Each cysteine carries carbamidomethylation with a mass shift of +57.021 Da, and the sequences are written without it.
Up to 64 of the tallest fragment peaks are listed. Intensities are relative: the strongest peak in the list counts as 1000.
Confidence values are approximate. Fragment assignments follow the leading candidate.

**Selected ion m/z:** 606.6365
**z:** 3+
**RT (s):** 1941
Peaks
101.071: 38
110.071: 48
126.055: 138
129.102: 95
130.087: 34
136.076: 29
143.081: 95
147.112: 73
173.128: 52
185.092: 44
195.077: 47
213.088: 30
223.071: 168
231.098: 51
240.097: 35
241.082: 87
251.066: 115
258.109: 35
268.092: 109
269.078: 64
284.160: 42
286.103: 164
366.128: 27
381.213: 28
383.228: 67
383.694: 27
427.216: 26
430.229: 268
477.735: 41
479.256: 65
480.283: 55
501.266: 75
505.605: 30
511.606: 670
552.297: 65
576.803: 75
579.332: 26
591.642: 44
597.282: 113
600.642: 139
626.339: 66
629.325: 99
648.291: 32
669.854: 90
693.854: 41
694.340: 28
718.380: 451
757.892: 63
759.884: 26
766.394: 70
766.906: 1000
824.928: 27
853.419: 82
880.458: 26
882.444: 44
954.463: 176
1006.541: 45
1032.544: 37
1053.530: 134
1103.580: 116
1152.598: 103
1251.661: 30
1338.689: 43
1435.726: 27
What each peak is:
147.112,y1 +K
430.229,y4 +PGE
501.266,y5 +A
629.325,y6 +Q
383.694,y7^2 +H
853.419,y8 +S
954.463,y9 +T
477.735,y9^2
1053.530,y10 +V
1152.598,y11 +V
576.803,y11^2
1251.661,y12 +V
626.339,y12^2
1338.689,y13 +S
669.854,y13^2
718.380,y14^2 +P
479.256,y14^3
766.906,y15^2 +P
511.606,y15^3
286.103,b2 +(ac)-QD
129.102,y1-H2O
130.087,y1-NH3
268.092,b2-H2O
269.078,b2-NH3
366.128,b3-NH3
648.291,b6-H2O
143.081,a1
258.109,a2
185.092,PS internal
213.088,DP internal
284.160,PSV internal
381.213,PPSV internal
383.228,PSVV internal
480.283,PPSVV internal
101.071,imm(Q)
110.071,imm(H)
Candidates:
#1 (ac)-QDPPSVVVTSHQAPGEK, probability 99%
Modifications: acetylation on the N-terminus; Calculated mass: 1816.8955 Da; Mass error: -4.3 ppm; Bond coverage: 13 of 16; From protein: Zinc-alpha-2-glycoprotein (AZGP1, P25311); Residues: 204-220; Neutral mass: 1816.888 Da; Residues the ladder does not order: Q1-D2, P14-E16

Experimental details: Organism of origin: Homo sapiens. Cleavage enzyme: trypsin. Fragmentation was done with HCD.